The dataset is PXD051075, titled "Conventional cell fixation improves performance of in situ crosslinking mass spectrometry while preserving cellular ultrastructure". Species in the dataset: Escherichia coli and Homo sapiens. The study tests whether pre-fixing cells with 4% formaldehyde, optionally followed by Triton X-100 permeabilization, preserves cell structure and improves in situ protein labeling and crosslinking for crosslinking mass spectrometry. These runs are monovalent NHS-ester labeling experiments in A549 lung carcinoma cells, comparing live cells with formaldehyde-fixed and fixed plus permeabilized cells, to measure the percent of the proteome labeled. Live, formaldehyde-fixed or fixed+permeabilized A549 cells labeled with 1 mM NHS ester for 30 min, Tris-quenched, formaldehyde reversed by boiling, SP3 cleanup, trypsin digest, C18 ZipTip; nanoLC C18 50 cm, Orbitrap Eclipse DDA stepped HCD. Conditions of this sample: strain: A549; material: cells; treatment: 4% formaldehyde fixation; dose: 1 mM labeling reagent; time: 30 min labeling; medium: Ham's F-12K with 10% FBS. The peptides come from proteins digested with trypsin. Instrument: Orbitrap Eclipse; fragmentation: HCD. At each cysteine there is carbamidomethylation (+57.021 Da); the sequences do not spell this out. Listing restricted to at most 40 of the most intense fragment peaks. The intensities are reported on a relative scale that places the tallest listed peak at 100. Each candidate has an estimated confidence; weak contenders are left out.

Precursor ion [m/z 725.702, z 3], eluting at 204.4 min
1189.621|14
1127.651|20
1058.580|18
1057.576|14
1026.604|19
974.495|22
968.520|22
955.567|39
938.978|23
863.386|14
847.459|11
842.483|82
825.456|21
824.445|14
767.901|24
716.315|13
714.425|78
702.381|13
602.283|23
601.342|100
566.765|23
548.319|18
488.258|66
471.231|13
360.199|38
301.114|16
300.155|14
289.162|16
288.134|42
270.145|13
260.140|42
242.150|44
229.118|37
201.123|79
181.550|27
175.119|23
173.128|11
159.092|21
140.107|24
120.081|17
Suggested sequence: DLANDIMTLMSHTK[Propionyl]PYIR
Est. probability: 0.40
Other contenders: anything else, probability 0.60
Precursor neutral mass: 2174.084 Da
Annotation:
1189.621|14 <n/a>
1127.651|20 <n/a>
1058.580|18 <y8 13C>
1057.576|14 <y8>
1026.604|19 <n/a>
974.495|22 <n/a>
968.520|22 <n/a>
955.567|39 <n/a>
938.978|23 <n/a>
863.386|14 <n/a>
847.459|11 <n/a>
842.483|82 <n/a>
825.456|21 <n/a>
824.445|14 <n/a>
767.901|24 <n/a>
716.315|13 <n/a>
714.425|78 <n/a>
702.381|13 <n/a>
602.283|23 <n/a>
601.342|100 <n/a>
566.765|23 <n/a>
548.319|18 <y4>
488.258|66 <n/a>
471.231|13 <n/a>
360.199|38 <n/a>
301.114|16 <n/a>
300.155|14 <b3>
289.162|16 <n/a>
288.134|42 <n/a>
270.145|13 <n/a>
260.140|42 <n/a>
242.150|44 <n/a>
229.118|37 <b2>
201.123|79 <a2>
181.550|27 <n/a>
175.119|23 <y1>
173.128|11 <n/a>
159.092|21 <n/a>
140.107|24 <n/a>
120.081|17 <n/a>